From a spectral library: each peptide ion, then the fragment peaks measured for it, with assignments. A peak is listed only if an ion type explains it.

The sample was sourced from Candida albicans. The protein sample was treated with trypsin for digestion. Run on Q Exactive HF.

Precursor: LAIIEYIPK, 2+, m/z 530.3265
244.165|1000 "y2",
157.133|727 "a2",
762.438|645 "y6",
185.128|629 "b2",
649.354|482 "y5",
875.520|438 "y7",
129.102|372 "y1-H2O",
519.281|312 "int. IIEY",
406.196|250 "int. IEY",
136.075|241 "Y immonium",
946.559|232 "y8",
298.212|193 "b3",
356.217|132 "int. IIE",
147.113|129 "y1",
226.154|114 "y2-H2O",
357.248|91 "y3",
520.313|91 "y4",
438.264|68 "y7^2",
703.400|67 "b6",
427.254|64 "int. AIIE",
631.341|54 "y5-H2O",
381.723|51 "y6^2"
Probability correct: 0.99

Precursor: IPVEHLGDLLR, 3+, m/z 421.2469
573.335|1000 "y5",
574.824|696 "y10^2",
686.418|554 "y6",
383.552|529 "y10^3",
823.477|371 "y7",
952.519|355 "y8",
412.243|349 "y7^2",
463.229|316 "int. PVEH",
526.297|308 "y9^2",
401.287|234 "y3",
175.119|216 "y1",
476.764|211 "y8^2",
467.758|181 "y8-H2O^2",
326.170|136 "int. PVE",
516.314|117 "y4",
555.324|116 "y5-H2O",
366.177|96 "int. VEH",
576.316|75 "b5",
158.092|57 "y1-NH3",
1051.589|57 "y9",
380.192|57 "int. EHL",
183.149|55 "a2",
548.319|52 "a5",
288.203|52 "y2",
565.817|44 "y10-H2O^2",
211.144|33 "b2",
348.166|30 "int. VEH-H2O",
934.506|28 "y8-H2O",
974.528|28 "b9",
861.450|27 "b8",
556.311|27 "y5-NH3",
271.176|26 "y2-NH3"
Probability correct: 0.99